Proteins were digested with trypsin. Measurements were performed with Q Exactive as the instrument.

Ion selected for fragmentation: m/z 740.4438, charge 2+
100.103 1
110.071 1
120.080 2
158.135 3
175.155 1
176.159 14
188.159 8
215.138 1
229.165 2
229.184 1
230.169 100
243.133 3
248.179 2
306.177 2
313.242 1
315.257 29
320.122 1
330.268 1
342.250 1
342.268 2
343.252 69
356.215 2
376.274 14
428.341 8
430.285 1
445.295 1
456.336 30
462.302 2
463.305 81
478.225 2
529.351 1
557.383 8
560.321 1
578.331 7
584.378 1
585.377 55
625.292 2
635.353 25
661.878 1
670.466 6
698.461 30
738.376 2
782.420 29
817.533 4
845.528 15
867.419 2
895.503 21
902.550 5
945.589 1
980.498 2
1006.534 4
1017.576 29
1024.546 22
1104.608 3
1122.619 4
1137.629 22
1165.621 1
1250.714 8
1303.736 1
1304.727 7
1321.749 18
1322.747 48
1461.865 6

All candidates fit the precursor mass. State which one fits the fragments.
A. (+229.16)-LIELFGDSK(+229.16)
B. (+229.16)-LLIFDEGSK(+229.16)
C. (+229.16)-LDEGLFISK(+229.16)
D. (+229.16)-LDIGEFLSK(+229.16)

Candidate A. Number of matched b and y ions: 16 for A, 8 for B, 6 for C and 6 for D.

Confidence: 0.99
Matched peaks: 376.274 y1, 463.305 y2, 578.331 y3, 635.353 y4, 782.420 y5, 895.503 y6, 1024.546 y7, 1137.629 y8, 343.252 b1, 456.336 b2, 585.377 b3, 698.461 b4, 845.528 b5, 902.550 b6, 1017.576 b7, 1104.608 b8, 445.295 y2-H2O, 560.321 y3-H2O, 1006.534 y7-H2O, 315.257 a1, 428.341 a2, 557.383 a3, 670.466 a4, 817.533 a5, 215.138 int(IE-CO), 243.133 int(IE), 320.122 int(FGD), 356.215 int(IEL), 120.080 immonium F, 230.169 intact tag